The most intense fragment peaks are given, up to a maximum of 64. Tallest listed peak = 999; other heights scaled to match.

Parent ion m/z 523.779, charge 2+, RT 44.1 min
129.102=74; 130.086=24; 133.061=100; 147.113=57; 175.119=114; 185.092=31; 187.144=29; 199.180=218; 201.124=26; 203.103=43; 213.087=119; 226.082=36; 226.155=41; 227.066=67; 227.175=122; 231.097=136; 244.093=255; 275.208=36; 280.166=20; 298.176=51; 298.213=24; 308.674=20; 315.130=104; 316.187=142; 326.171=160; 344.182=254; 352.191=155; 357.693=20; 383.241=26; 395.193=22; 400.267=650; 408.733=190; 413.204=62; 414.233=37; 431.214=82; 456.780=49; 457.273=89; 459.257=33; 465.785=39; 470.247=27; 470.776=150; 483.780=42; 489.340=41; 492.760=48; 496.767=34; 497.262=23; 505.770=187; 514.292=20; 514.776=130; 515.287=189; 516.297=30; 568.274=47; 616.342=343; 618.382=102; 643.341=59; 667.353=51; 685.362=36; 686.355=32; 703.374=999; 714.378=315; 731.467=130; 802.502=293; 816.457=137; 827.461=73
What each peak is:
- y1, 175.119
- y3, 400.267
- y5, 616.342
- y5^2, 308.674
- y6, 703.374
- y6^2, 352.191
- y7, 816.457
- y7^2, 408.733
- y8^2, 459.257
- b2, 231.097
- b3, 344.182
- b4, 431.214
- y3-NH3, 383.241
- y6-H2O, 685.362
- b2-H2O, 213.087
- b3-H2O, 326.171
- b4-H2O, 413.204
- a2, 203.103
- a3, 316.187
- p-H2O^2, 514.776
- LS internal, 201.124
- PK internal, 226.155
Peptide call: (fo)-TTLSTDPKR
Estimated probability: 85%
Other candidates: T(fo)TLSTDPKR 5%
Modifications: formylation on the N-terminus
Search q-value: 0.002
Neutral mass: 1045.543 Da

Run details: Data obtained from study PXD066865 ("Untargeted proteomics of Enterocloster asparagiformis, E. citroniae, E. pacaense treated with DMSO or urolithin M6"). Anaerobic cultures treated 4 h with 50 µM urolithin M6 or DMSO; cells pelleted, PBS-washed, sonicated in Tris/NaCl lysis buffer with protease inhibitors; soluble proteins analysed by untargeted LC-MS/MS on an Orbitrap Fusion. The digest was prepared with trypsin. The instrument used was Orbitrap Fusion.